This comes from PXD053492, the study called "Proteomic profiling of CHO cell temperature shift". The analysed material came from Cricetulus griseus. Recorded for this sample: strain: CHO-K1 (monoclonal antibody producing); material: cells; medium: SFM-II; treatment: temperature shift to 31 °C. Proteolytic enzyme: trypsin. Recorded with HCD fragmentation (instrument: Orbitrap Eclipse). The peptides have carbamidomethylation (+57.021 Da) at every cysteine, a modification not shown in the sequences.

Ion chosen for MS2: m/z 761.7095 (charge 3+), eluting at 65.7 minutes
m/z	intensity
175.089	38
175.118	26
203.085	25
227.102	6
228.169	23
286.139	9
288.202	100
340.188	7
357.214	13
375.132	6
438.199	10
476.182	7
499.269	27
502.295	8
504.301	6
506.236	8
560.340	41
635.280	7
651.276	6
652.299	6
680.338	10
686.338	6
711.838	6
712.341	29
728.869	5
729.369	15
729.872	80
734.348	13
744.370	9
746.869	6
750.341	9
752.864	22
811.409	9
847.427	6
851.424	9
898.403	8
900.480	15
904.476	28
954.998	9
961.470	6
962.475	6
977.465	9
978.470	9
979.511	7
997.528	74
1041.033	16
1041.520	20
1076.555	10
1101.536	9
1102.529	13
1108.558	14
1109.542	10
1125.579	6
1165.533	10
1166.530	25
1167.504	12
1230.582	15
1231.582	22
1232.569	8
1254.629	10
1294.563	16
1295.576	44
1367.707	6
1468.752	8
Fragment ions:
ion	m/z
y5	560.340
y8	900.480
y9	997.528
y9 2+	499.269
y10	1125.579
y11	1254.629
y12	1367.707
y13	1468.752
y16 2+	904.476
y17 2+	954.998
y19 2+	1041.033
y20 2+	1076.555
b2	203.085
b4	375.132
b5	476.182
y9-H2O	979.511
y10-NH3	1108.558
y15-NH3 2+	847.427
b9-H2O	898.403
a2	175.089
int PST	286.139
int PEL	340.188
int PPQD	438.199
Proposed sequence: MAGDTPELTLEQPPQDPSTKK (secure, 99%)
Modified residues: none; Calculated mass: 2282.1100 Da; Intensity explained: 36%; Bond coverage: 11 of 20; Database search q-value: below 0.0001; Measured neutral mass: 2282.107 Da
Likely also present: VKEGMNIVEAM(+15.99)ER (2+, m/z 761.37): y1 175.118, b2 228.169, b3 357.214, y5 651.276, y6 750.341, y8 977.465, y10 1165.533